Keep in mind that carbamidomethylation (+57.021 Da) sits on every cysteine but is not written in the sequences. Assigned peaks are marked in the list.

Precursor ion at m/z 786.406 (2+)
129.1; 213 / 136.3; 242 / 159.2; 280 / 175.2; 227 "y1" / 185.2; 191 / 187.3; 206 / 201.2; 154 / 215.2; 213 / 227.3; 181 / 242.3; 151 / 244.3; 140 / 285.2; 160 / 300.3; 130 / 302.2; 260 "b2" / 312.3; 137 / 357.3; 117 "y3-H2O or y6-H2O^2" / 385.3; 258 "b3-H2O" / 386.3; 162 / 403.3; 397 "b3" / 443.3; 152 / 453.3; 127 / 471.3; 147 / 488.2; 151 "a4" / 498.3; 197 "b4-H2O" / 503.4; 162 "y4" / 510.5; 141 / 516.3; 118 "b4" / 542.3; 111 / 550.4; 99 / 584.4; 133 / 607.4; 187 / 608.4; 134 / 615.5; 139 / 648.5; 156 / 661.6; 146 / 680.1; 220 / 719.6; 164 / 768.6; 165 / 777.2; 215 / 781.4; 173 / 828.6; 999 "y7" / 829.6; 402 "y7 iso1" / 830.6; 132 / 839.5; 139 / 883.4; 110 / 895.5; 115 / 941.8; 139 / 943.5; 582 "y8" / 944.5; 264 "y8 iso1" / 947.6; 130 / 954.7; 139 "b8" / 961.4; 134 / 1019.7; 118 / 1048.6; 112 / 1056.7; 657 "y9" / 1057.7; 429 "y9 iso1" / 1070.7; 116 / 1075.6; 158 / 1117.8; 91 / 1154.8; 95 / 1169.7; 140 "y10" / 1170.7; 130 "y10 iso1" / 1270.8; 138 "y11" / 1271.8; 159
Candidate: WDTILDPLDQSLR (99%)
Mods: none; Molecular formula: C70H110N18O23; Theoretical neutral mass: 1570.7991 Da; Backbone bonds with an ion: 8 of 12; Neutral mass: 1570.797 Da; Specificity: one end was not made by the enzyme

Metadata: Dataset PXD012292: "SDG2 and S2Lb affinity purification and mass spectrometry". Organism: Arabidopsis thaliana. The sample: material: seedlings; time: 10 days old. Proteolysis: trypsin. Tandem mass spectra were obtained on Orbitrap Fusion. Low-resolution MS/MS; allow 0.5 m/z on fragment masses.